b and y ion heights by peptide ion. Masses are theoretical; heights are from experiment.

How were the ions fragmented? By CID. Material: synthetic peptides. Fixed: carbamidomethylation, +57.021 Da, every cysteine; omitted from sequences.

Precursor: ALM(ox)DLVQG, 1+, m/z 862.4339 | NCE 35
332.164 1 b(3)
447.191 7 b(4)
560.275 32 b(5)
659.343 100 b(6)
678.313 3 y(6)
787.402 41 b(7)

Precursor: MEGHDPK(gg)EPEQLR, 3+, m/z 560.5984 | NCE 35
175.119 2 y(1)
261.090 8 b(2)
288.203 3 y(2)
321.682 37 y(5)^2
386.203 1 y(6)^2
416.262 9 y(3)
455.171 29 b(4)
507.272 9 y(7)^2
519.719 88 b(8)^2
545.304 10 y(4)
555.799 7 y(8)^2
570.198 42 b(5)
613.312 5 y(9)^2
632.767 4 b(10)^2
642.357 100 y(5)
667.250 2 b(6)
681.842 4 y(10)^2
696.796 4 b(11)^2
710.352 50 y(11)^2
753.338 5 b(12)^2
771.400 26 y(6)
774.874 29 y(12)^2
909.388 4 b(7)
1038.431 11 b(8)
1110.590 2 y(8)

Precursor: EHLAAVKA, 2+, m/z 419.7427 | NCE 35
218.150 48 y(2)
267.109 43 b(2)
286.692 4 y(6)^2
317.218 29 y(3)
355.221 39 y(7)^2
375.219 62 b(7)^2
380.193 30 b(3)
388.255 54 y(4)
451.230 7 b(4)
459.293 71 y(5)
522.267 9 b(5)
572.377 100 y(6)
621.336 77 b(6)
749.430 4 b(7)

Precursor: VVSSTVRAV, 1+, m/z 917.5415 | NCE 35
286.176 2 b(3)
345.224 4 y(3)
444.293 4 y(4)
474.256 5 b(5)
545.341 5 y(5)
573.324 4 b(6)
632.373 7 y(6)
719.405 3 y(7)
729.425 67 b(7)
800.462 25 b(8)
818.473 100 y(8)

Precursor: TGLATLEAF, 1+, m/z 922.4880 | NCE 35
444.245 4 b(5)
557.329 16 b(6)
580.298 7 y(5)
651.335 5 y(6)
686.372 48 b(7)
757.409 100 b(8)
764.419 4 y(7)